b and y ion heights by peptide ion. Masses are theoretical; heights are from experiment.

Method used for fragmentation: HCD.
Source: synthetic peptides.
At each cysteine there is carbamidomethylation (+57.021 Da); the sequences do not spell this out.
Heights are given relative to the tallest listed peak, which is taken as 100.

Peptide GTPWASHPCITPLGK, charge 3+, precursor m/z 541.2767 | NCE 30
147.11	9	y(1)
159.08	21	b(2)
204.13	23	y(2)
317.22	2	y(3)
414.27	19	y(4)
442.21	8	b(4)
443.25	100	y(8)++
511.78	5	y(9)++
515.32	9	y(5)
555.29	7	y(10)++
590.81	47	y(11)++
628.40	8	y(6)
683.85	71	y(12)++
732.38	76	y(13)++
788.43	9	y(7)
885.49	38	y(8)
1022.55	3	y(9)
1109.58	3	y(10)
1180.61	4	y(11)

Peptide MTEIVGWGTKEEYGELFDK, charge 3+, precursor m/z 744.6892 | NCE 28
147.11	12	y(1)
233.10	32	b(2)
262.14	18	y(2)
326.17	3	y(5)++
362.14	34	b(3)
409.21	17	y(3)
475.22	17	b(4)
522.29	12	y(4)
574.29	6	b(5)
629.30	6	y(10)++
631.31	2	b(6)
651.33	2	y(5)
679.83	3	y(11)++
708.34	34	y(12)++
708.36	34	y(6)
801.38	22	y(13)++
817.39	2	b(7)
829.89	100	y(14)++
871.42	15	y(7)
879.42	100	y(15)++
912.43	2	b(16)++
935.96	49	y(16)++
1000.49	88	y(17)++
1051.01	60	y(18)++
1129.50	19	y(9)
1257.60	7	y(10)
1358.65	3	y(11)
1415.67	10	y(12)
1601.75	3	y(13)
1658.77	6	y(14)

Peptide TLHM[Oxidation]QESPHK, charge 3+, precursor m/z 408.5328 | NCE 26
234.63	8	y(4)++
284.17	16	y(2)
352.20	7	b(3)
381.22	18	y(3)
468.26	19	y(4)
505.23	100	y(8)++
561.77	20	y(9)++
597.30	6	y(5)

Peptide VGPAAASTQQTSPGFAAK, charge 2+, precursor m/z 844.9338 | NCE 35
147.11	10	y(1)
157.10	4	b(2)
218.15	15	y(2)
254.15	18	b(3)
289.19	18	y(3)
325.19	11	b(4)
396.22	15	b(5)
436.26	7	y(4)
467.26	11	b(6)
493.28	5	y(5)
554.29	2	b(7)
590.33	100	y(6)
677.36	33	y(7)
766.89	7	y(16)++
778.41	24	y(8)
783.40	3	b(9)
795.40	3	y(17)++
906.47	17	y(9)
1034.53	9	y(10)
1135.57	16	y(11)
1222.61	31	y(12)
1293.64	29	y(13)
1364.68	15	y(14)
1435.72	5	y(15)

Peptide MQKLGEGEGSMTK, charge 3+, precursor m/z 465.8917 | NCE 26
147.11	23	y(1)
248.16	21	y(2)
260.11	15	b(2)
344.18	4	b(6)++
379.20	4	y(3)
388.20	3	b(3)
419.68	4	y(8)++
466.23	100	y(4)
523.25	56	y(5)
568.78	89	y(11)++
632.81	70	y(12)++
652.30	16	y(6)
709.32	42	y(7)
838.36	4	y(8)
895.38	26	y(9)
1008.47	28	y(10)

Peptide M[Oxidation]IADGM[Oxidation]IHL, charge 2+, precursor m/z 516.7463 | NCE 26
132.10	1	y(1)
261.13	31	b(2)
269.16	13	y(2)
332.16	17	b(3)
382.24	5	y(3)
386.69	1	y(7)++
447.19	4	b(4)
451.20	5	b(8)++
504.21	1	b(5)
529.28	2	y(4)
586.30	13	y(5)
651.25	1	b(6)
701.33	28	y(6)
764.33	1	b(7)
772.37	100	y(7)
885.45	8	y(8)

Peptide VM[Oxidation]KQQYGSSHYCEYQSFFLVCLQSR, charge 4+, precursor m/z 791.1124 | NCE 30
175.12	10	y(1)
247.11	10	b(2)
262.15	16	y(2)
332.17	9	y(5)++
381.70	8	y(6)++
390.21	19	y(3)
503.29	31	y(4)
538.89	5	b(13)+++
593.25	5	b(14)+++
631.32	4	b(5)
635.93	7	b(15)+++
663.32	100	y(5)
664.95	8	b(16)+++
762.39	89	y(6)
807.84	33	b(13)++
875.48	56	y(7)
889.37	23	b(14)++
953.40	16	b(15)++
996.91	23	b(16)++
1022.55	41	y(8)
1070.45	18	b(17)++
1143.98	14	b(18)++
1169.61	6	y(9)
1200.52	5	b(19)++
1256.65	8	y(10)